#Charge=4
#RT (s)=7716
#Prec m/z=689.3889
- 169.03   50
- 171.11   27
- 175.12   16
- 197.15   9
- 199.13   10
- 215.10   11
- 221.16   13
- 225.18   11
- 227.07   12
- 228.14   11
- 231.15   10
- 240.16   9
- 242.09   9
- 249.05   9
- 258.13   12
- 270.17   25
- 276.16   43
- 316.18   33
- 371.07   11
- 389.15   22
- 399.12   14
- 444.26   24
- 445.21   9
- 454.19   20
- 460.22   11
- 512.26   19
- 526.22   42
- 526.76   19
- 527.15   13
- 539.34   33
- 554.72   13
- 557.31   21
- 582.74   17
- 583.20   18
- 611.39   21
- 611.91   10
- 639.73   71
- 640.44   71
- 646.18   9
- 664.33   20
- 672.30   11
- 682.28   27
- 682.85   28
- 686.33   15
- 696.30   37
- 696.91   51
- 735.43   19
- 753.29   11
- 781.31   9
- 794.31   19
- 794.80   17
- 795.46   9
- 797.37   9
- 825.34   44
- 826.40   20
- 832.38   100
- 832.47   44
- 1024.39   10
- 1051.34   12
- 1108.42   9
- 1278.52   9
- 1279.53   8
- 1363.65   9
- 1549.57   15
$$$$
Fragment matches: 276.16 y2 | 389.15 y3 | 664.33 y5 | 735.43 y6 | 832.38 y7 | 682.85 y12^2+ | 512.26 y14^3+ | 171.11 b2 | 270.17 b3 | 825.34 b7 | 1051.34 b9 | 526.22 b9^2+ | 582.74 b10^2+ | 611.39 b11^2+ | 1278.52 b12 | 639.73 b12^2+ | 696.30 b13^2+ | 753.29 b14^2+ | 258.13 y2-18 | 399.12 b4-18 | 242.09 a3 | 797.37 a7 | 826.40 b7 13C | 1279.53 b12 13C
Candidates: {"AVVFDRHPEIGGLLTFGIPAFKLEK": "confident"}
Modifications: none; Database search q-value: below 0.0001; Source protein: Glutamate synthase [NADPH] small chain (gltD, P09832); Location: 172-196; Species: Escherichia coli

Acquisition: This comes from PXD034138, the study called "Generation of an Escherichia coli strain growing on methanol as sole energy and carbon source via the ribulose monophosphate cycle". The sample comes from Escherichia coli. Enzyme: trypsin. The instrument in this experiment was Orbitrap Fusion Lumos. Fragment m/z values are accurate only to about 0.5.